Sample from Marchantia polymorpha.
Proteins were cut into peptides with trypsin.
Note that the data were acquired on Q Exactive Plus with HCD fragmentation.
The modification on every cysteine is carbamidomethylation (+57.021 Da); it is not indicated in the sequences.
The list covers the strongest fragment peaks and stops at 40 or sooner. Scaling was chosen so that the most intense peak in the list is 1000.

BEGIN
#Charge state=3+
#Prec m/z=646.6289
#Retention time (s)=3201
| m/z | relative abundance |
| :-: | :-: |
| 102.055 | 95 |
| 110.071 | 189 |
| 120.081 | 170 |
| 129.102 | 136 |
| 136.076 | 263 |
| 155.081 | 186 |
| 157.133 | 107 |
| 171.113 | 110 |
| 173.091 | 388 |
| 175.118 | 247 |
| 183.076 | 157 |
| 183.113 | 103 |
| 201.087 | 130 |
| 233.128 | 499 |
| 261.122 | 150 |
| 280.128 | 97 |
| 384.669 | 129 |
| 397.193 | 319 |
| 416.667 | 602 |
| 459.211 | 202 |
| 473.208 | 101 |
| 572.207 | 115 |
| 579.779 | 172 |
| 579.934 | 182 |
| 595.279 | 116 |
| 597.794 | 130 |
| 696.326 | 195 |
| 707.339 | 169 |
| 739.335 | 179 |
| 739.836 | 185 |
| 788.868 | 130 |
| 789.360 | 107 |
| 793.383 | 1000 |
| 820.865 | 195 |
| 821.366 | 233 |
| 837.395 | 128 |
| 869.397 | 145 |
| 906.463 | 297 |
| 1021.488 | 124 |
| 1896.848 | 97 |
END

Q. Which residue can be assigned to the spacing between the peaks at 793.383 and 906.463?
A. Subtraction gives 113.080, which matches the residue mass of leucine or isoleucine (L/I) (113.084).

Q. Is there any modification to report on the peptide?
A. Yes: oxidation on M7.

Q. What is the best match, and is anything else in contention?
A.
1) EAPYATM[+15.9949]HDLPTYQER (0.99)

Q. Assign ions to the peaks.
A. y1+ = 175.118 | y4+ = 595.279 | y5+ = 696.326 | y6+ = 793.383 | y6++ = 397.193 | y7+ = 906.463 | y8+ = 1021.488 | y9++ = 579.779 | y12++ = 739.335 | y13++ = 820.865 | y14++ = 869.397 | y14+++ = 579.934 | b2+ = 201.087 | y12-CH4SO++ = 707.339 | y13-CH4SO++ = 788.868 | y14-CH4SO++ = 837.395 | b2-H2O+ = 183.076 | b3-H2O+ = 280.128 | a1+ = 102.055 | a2+ = 173.091 | int(PY-CO) = 233.128 | int(PY) = 261.122 | imm H = 110.071 | imm Y = 136.076 | y12++ M+1 = 739.836 | y13++ M+1 = 821.366